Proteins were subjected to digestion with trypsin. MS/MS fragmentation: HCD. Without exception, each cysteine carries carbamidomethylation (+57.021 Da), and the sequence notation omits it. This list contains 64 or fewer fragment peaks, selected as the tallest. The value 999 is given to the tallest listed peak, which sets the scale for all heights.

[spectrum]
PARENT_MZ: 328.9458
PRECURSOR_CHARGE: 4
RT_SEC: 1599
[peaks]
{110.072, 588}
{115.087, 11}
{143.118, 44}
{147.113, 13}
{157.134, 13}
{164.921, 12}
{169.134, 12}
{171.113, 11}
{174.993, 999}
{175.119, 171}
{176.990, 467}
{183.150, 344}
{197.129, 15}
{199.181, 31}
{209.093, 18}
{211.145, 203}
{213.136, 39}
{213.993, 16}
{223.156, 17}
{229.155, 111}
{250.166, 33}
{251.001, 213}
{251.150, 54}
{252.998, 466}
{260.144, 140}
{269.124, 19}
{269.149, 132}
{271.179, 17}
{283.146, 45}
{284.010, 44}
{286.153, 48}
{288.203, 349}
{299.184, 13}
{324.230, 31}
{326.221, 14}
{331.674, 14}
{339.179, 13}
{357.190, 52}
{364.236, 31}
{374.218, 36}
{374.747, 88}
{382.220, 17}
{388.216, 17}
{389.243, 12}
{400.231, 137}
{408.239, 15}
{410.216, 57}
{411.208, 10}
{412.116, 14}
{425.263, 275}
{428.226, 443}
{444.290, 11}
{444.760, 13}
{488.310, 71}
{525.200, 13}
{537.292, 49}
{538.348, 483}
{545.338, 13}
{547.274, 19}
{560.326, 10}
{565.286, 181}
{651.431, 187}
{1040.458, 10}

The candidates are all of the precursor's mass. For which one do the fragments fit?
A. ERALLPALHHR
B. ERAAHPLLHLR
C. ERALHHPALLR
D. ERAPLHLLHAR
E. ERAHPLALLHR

B fits best.

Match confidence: 99%
Peak assignments: [(175.12, "y1"), (288.20, "y2"), (425.26, "y3"), (213.14, "y3++"), (538.35, "y4"), (651.43, "y5"), (326.22, "y5++"), (374.75, "y6++"), (250.17, "y6+++"), (286.15, "b2"), (357.19, "b3"), (428.23, "b4"), (565.29, "b5"), (283.15, "b5++"), (331.67, "b6++"), (388.22, "b7++"), (444.76, "b8++"), (271.18, "y2-NH3"), (408.24, "y3-NH3"), (269.12, "b2-NH3"), (339.18, "b3-H2O"), (410.22, "b4-H2O"), (547.27, "b5-H2O"), (400.23, "a4"), (537.29, "a5"), (183.15, "int. PL-CO"), (211.15, "int. PL"), (223.16, "int. LH-CO"), (251.15, "int. LH"), (299.18, "int. RAA"), (324.23, "int. PLL"), (364.24, "int. LLH"), (110.07, "Imm-H")]